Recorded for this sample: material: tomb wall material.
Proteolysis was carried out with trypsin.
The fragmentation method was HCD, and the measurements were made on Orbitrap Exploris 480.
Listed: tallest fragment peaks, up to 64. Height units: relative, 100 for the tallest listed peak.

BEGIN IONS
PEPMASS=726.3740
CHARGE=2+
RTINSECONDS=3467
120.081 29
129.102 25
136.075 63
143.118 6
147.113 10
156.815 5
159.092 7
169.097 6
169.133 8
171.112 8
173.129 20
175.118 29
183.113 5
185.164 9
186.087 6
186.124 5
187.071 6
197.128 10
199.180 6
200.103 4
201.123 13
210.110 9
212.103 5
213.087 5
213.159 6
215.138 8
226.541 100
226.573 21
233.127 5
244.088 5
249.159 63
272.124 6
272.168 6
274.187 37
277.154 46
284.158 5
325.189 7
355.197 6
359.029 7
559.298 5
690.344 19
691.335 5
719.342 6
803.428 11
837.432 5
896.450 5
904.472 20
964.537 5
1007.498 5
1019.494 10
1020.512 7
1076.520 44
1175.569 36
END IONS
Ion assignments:
- 136.075: imm Y
- 175.118: y1
- 185.164: int(LV-CO)
- 187.071: int(AD)
- 197.128: int(TI-H2O)
- 213.159: int(LV)
- 215.138: int(TI)
- 249.159: a2
- 272.124: int(VGD)
- 274.187: y2
- 277.154: b2
- 690.344: y6
- 803.428: y7
- 904.472: y8
- 1019.494: y9
- 1076.520: y10
Best candidate: YLVGDTITEADVR - 0.99
Chemical formula: C63H102N16O23
Monoisotopic mass: 1450.7304 Da
Error: +2.1 ppm
Bonds covered: 8 of 12
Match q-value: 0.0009
Order taken from the database: Y1-L2, T8-D11